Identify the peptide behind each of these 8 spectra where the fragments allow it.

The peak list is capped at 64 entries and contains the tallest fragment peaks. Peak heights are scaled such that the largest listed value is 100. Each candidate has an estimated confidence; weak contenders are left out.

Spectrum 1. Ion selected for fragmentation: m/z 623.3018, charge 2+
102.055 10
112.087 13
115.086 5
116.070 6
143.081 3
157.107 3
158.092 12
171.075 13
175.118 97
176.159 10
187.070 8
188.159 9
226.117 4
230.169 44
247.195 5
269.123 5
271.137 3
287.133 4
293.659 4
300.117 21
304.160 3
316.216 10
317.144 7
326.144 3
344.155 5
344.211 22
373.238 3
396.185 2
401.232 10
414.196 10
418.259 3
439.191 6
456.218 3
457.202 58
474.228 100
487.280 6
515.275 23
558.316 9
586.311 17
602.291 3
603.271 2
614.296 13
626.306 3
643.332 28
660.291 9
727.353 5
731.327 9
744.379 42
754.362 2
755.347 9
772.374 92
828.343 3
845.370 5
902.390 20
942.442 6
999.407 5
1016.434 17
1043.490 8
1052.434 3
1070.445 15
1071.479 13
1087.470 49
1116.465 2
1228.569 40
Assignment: [+229.1629]-NGNAGEP[+15.9949]GER 75% / something else 25%
Fragment assignments:
102.055 immonium E
112.087 immonium R-NH3
143.081 internal P[+15.9949]G-CO
157.107 y1-H2O
158.092 y1-NH3
171.075 internal P[+15.9949]G
175.118 y1
187.070 internal GE
230.169 intact tag
287.133 y2-NH3
300.117 internal GEP[+15.9949]
304.160 y2
316.216 a1
344.155 y3-NH3
344.211 b1
373.238 a2
401.232 b2
456.218 y4-H2O
457.202 y4-NH3
474.228 y4
487.280 a3
515.275 b3
558.316 a4
586.311 b4
603.271 y5
614.296 parent-H2O++
626.306 b5-NH3
643.332 b5
660.291 y6
731.327 y7
744.379 a6
754.362 b6-H2O
755.347 b6-NH3
772.374 b6
828.343 y8-NH3
845.370 y8
902.390 y9
942.442 b8
1043.490 a9
1071.479 b9

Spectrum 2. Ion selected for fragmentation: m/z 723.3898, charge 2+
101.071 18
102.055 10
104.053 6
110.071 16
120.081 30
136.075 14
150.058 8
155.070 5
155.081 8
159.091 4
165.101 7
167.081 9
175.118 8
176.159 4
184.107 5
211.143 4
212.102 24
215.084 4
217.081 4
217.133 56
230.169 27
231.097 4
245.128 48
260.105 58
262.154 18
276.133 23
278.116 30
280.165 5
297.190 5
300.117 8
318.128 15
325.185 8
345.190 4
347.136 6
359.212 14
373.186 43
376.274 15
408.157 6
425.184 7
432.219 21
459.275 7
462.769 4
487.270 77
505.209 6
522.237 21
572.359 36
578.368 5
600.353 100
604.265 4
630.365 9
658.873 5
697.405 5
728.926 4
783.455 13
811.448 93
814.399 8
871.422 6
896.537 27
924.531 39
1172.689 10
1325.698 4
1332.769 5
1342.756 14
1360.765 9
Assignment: [+229.1629]-EQIPNIPFQM 99%
Fragment assignments:
101.071 immonium Q
102.055 immonium E
104.053 immonium M
120.081 immonium F
150.058 y1
184.107 internal PN-CO
211.143 internal IP
212.102 internal PN
217.133 internal PF-CO
230.169 intact tag
245.128 internal PF
260.105 y2-H2O
276.133 internal FQ
278.116 y2
325.185 internal IPN
359.212 b1
373.186 internal PFQ
408.157 y3-NH3
425.184 y3
459.275 a2
487.270 b2
505.209 y4-NH3
522.237 y4
572.359 a3
600.353 b3
697.405 b4
783.455 a5
811.448 b5
896.537 a6
924.531 b6

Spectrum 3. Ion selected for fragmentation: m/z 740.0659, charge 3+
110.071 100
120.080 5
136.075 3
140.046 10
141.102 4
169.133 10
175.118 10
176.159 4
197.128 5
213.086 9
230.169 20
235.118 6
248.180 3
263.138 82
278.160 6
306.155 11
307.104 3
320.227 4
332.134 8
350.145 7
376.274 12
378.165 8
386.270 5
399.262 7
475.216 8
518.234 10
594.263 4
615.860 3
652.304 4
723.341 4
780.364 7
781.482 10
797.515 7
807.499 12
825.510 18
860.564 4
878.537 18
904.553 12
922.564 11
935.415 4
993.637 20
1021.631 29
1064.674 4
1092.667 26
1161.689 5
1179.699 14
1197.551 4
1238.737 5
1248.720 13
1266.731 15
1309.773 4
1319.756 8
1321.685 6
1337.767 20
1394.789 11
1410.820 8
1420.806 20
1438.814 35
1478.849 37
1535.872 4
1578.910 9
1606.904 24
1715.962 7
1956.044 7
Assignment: [+229.1629]-RPAIGTPVASSATPAHPDPF 99%
Fragment assignments:
110.071 immonium H
120.080 immonium F
169.133 internal PV-CO
197.128 internal PV
213.086 internal PD
230.169 intact tag
235.118 internal HP
263.138 y2
306.155 internal PAH
350.145 internal HPD
378.165 y3
386.270 b1
475.216 y4
518.234 internal PAHPD
594.263 y5-H2O
780.364 y7
797.515 a6
807.499 b6-H2O
825.510 b6
904.553 b7-H2O
922.564 b7
993.637 a8
1021.631 b8
1064.674 a9
1092.667 b9
1161.689 b10-H2O
1179.699 b10
1197.551 y12
1238.737 a11
1248.720 b11-H2O
1266.731 b11
1309.773 a12
1319.756 b12-H2O
1337.767 b12
1410.820 a13
1420.806 b13-H2O
1438.814 b13
1535.872 b14
1578.910 a15
1606.904 b15
1956.044 b18

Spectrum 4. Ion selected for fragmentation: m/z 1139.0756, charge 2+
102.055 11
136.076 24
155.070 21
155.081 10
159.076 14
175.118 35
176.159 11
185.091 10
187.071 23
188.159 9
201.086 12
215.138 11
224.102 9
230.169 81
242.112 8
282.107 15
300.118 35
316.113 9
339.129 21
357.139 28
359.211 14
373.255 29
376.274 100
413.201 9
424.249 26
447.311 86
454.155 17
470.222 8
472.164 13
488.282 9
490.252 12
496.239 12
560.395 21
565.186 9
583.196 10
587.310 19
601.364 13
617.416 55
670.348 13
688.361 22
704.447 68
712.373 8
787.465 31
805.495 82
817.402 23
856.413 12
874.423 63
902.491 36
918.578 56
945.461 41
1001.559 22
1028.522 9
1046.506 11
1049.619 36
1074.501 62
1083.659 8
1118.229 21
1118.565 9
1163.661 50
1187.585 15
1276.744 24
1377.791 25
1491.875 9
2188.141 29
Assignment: DAEDGPSDLTLNMLTSGLAK[+229.1629] 99%
Fragment assignments:
102.055 immonium E
159.076 a2
187.071 b2
224.102 internal GPS-H2O
230.169 intact tag
242.112 internal GPS
282.107 internal PSD-H2O
300.118 internal PSD
316.113 b3
357.139 internal DGPS
376.274 y1
413.201 internal PSDL
447.311 y2
560.395 y3
617.416 y4
704.447 y5
805.495 y6
918.578 y7
1049.619 y8
1163.661 y9
1276.744 y10
1377.791 y11

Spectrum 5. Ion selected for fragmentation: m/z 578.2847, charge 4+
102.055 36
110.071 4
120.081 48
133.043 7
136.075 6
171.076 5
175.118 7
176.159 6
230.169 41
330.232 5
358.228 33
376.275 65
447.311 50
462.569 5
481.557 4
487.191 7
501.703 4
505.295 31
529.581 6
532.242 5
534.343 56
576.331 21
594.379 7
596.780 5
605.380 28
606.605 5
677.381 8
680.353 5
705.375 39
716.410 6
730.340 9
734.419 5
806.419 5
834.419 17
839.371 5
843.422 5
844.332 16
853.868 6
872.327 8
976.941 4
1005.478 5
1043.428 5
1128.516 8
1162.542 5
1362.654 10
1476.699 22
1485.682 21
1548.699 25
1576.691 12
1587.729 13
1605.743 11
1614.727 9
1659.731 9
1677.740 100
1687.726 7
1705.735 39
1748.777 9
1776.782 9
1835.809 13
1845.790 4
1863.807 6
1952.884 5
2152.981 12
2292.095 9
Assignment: unknown

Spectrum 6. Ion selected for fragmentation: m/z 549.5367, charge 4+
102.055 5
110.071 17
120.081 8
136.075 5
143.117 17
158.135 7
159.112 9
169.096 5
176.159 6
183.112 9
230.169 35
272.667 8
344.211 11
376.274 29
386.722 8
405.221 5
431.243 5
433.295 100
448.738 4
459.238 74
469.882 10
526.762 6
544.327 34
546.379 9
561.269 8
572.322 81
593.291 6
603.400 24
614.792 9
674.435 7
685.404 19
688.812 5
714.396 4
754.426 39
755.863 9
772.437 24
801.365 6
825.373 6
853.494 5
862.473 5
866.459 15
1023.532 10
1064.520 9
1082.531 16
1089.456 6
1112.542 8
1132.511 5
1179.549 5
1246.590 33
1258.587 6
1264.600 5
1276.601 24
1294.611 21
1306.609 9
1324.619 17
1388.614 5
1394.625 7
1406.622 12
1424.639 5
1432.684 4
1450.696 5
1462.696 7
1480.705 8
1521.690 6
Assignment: not identified

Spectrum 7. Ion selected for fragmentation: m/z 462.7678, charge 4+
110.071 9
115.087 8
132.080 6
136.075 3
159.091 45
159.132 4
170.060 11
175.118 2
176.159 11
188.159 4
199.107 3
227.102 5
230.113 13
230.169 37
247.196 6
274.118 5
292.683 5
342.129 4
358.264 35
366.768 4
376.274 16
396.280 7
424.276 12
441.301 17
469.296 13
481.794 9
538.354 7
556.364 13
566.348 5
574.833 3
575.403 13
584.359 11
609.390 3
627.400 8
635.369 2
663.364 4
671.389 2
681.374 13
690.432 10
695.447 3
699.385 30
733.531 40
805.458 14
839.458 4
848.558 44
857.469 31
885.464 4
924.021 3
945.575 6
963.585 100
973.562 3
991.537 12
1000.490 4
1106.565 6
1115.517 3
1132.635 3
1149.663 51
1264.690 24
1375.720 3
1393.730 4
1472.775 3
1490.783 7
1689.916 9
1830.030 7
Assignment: [+229.1629]-KPEDWDDK[+229.1629]K[+229.1629] 98%
Fragment assignments:
159.091 immonium W
199.107 internal PE-CO
227.102 internal PE
230.169 intact tag
292.683 b3++
342.129 internal PED
358.264 b1
376.274 y1
556.364 a3
566.348 b3-H2O
584.359 b3
671.389 a4
681.374 b4-H2O
699.385 b4
733.531 y2
848.558 y3
857.469 a5
885.464 b5
945.575 y4-H2O
963.585 y4
1000.490 b6
1115.517 b7
1132.635 y5-NH3
1149.663 y5
1264.690 y6
1375.720 y7-H2O
1393.730 y7
1472.775 b8
1490.783 y8

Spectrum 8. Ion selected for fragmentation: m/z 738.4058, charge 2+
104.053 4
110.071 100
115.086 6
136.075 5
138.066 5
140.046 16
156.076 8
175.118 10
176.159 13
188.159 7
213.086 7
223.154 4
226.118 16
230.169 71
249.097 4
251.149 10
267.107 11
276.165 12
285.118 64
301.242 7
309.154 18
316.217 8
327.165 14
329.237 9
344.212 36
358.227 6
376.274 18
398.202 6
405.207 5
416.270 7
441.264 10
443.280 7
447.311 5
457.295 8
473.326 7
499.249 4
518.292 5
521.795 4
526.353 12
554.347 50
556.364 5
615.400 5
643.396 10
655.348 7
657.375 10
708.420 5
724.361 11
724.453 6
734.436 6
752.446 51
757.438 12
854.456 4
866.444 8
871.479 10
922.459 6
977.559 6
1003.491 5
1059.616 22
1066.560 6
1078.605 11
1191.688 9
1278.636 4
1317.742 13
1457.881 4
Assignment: [+229.1629]-NPLPTPQTLHE 99%
Fragment assignments:
110.071 immonium H
223.154 internal LH-CO
226.118 internal PQ
230.169 intact tag
251.149 internal LH
267.107 y2-H2O
285.118 y2
309.154 internal TPQ-H2O
316.217 a1
327.165 internal TPQ
344.212 b1
398.202 y3
441.264 b2
499.249 y4
526.353 a3
554.347 b3
724.361 y6
724.453 a5
734.436 b5-H2O
752.446 b5
922.459 y8
977.559 b7
1078.605 b8
1191.688 b9

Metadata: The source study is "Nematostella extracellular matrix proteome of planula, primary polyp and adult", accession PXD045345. Sample species: Nematostella vectensis. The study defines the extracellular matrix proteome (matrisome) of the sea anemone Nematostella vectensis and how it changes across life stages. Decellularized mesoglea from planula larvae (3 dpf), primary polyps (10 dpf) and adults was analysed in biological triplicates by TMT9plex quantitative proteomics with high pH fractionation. Protease: trypsin. Data acquired on Q Exactive.